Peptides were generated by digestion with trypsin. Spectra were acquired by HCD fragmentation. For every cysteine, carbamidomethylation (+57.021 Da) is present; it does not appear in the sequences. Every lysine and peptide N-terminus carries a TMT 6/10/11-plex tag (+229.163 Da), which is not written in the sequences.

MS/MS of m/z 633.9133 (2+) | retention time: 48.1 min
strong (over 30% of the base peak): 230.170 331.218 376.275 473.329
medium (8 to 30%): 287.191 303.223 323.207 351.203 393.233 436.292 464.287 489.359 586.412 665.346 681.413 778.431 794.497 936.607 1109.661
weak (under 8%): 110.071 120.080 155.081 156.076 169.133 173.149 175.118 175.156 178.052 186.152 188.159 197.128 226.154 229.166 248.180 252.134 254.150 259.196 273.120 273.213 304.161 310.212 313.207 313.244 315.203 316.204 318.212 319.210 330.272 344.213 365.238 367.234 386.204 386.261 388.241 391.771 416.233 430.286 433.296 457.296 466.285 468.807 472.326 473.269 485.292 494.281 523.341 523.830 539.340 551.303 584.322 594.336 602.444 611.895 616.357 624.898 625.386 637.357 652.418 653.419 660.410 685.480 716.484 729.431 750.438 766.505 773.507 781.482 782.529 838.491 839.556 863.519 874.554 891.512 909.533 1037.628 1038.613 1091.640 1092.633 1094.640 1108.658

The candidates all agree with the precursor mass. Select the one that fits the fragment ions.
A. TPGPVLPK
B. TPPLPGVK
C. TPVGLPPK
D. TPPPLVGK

Select A (TPGPVLPK). In terms of matched b and y ions, the counts are 13 for A, 5 for B, 7 for C and 6 for D.

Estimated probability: 0.99
Identified fragments: 230.170: tag ion; 252.134: internal PGP; 254.150: internal GPV; 303.223: a1; 310.212: internal PVL; 331.218: b1; 351.203: internal PGPV; 367.234: internal GPVL; 376.275: y1; 391.771: y5 2+; 457.296: a3; 464.287: internal PGPVL; 468.807: y7 2+; 473.329: y2; 485.292: b3; 586.412: y3; 653.419: a5; 681.413: b5; 685.480: y4; 766.505: a6; 782.529: y5; 794.497: b6; 839.556: y6; 936.607: y7